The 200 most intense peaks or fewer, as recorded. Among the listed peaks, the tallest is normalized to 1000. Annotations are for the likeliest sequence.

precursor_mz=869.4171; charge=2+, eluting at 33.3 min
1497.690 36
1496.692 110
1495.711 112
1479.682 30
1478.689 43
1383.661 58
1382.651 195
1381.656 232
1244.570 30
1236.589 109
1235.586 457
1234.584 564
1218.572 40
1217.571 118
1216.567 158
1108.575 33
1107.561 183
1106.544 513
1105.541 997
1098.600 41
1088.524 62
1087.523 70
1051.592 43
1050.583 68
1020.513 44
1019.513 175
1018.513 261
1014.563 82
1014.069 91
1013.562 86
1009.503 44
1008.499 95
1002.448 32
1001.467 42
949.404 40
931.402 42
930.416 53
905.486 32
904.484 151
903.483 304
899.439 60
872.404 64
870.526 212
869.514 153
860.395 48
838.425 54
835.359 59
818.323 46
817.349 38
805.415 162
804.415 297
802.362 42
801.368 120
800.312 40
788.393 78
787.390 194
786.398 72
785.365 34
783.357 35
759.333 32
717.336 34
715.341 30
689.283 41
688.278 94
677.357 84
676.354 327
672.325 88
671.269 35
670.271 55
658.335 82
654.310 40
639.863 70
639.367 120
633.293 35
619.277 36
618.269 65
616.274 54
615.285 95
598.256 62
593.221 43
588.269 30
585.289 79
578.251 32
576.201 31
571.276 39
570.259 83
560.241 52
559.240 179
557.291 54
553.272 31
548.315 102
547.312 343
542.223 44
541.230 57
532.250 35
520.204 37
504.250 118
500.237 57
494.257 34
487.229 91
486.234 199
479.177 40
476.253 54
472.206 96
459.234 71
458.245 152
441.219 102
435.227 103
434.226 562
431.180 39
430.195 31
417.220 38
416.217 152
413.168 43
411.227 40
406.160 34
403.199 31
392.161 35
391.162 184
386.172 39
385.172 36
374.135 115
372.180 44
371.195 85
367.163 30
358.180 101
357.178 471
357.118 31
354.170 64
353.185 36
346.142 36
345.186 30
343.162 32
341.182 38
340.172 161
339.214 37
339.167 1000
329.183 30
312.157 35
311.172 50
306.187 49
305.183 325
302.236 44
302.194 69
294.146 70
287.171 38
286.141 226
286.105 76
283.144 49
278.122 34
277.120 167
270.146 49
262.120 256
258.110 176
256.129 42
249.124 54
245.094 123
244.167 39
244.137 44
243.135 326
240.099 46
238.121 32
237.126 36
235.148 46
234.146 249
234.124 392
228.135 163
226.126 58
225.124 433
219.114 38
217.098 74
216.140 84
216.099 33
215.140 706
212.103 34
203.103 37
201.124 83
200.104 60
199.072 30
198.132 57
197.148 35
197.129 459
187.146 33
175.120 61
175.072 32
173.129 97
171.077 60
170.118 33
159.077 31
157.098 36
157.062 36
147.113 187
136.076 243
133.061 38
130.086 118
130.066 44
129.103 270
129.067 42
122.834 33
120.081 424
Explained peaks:
- y1 +K, 147.113
- y2 +S, 234.146
- y3 +A, 305.183
- y4 +E, 434.226
- y5 +I, 547.312
- y6 +E, 676.354
- y7 +Q, 804.415
- y8 +V, 903.483
- y9 +D, 1018.513
- y10 +S, 1105.541
- y10^2, 553.272
- y11 +E, 1234.584
- y12 +F, 1381.656
- y13 +N, 1495.711
- b2 +EL, 243.135
- b3 +N, 357.178
- b4 +F, 504.250
- b5 +E, 633.293
- b7 +SD, 835.359
- y1-18, 129.103
- y1-17, 130.086
- y3-18, 287.171
- y4-18, 416.217
- y6-18, 658.335
- y7-18, 786.398
- y7-17, 787.390
- y10-18, 1087.523
- y11-18, 1216.567
- y13-17, 1478.689
- b2-18, 225.124
- b3-18, 339.167
- b4-18, 486.234
- b5-18, 615.285
- b7-18, 817.349
- b7-17, 818.323
- a2, 215.140
- a3, 329.183
- a4, 476.253
- int. AS, 159.077
- int. LN, 228.135
- int. NF-28, 234.124
- int. QE-18, 240.099
- int. FE-28, 249.124
- int. QE, 258.110
- int. NF, 262.120
- int. FE, 277.120
- int. DVQ, 343.162
- int. QEI-18, 353.185
- int. EIE-18, 354.170
- int. QEI, 371.195
- int. EIE, 372.180
- int. NFE, 391.162
- int. SDVQ, 430.195
- int. ESDV, 431.180
- int. DVQE, 472.206
- int. FESD, 479.177
- int. QEIE, 500.237
- imm. F, 120.081
- b2-18 M+1, 226.126
- y2 M+1, 235.148
- b2 M+1, 244.137
- int. FE M+1, 278.122
- y3 M+1, 306.187
- b3-18 M+1, 340.172
- b3 M+1, 358.180
- y4-18 M+1, 417.220
- y4 M+1, 435.227
- y5 M+1, 548.315
- y6 M+1, 677.357
- y7-17 M+1, 788.393
- y7 M+1, 805.415
- y8 M+1, 904.484
- y8 M+2, 905.486
- y9 M+1, 1019.513
- y9 M+2, 1020.513
- y10-18 M+1, 1088.524
- y10 M+1, 1106.544
- y11-18 M+1, 1217.571
- y11-18 M+2, 1218.572
- y11 M+1, 1235.586
- y11 M+2, 1236.589
- y12 M+1, 1382.651
- y12 M+2, 1383.661
- y13-17 M+1, 1479.682
What it could be:
- ELNFESDVQEIEASK - high
Molecular formula: C74H116N18O30
Theoretical neutral mass: 1736.8105 Da
Bonds covered: 13 of 14
Measured neutral mass: 1736.820 Da

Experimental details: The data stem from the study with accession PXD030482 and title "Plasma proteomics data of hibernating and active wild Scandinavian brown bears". The sample analysed here came from Ursus arctos arctos. Experimental condition: material: blood plasma (EDTA); extract: 50K MWCO filter permeate. For digestion, trypsin was used. Setup: Q Exactive HF, HCD.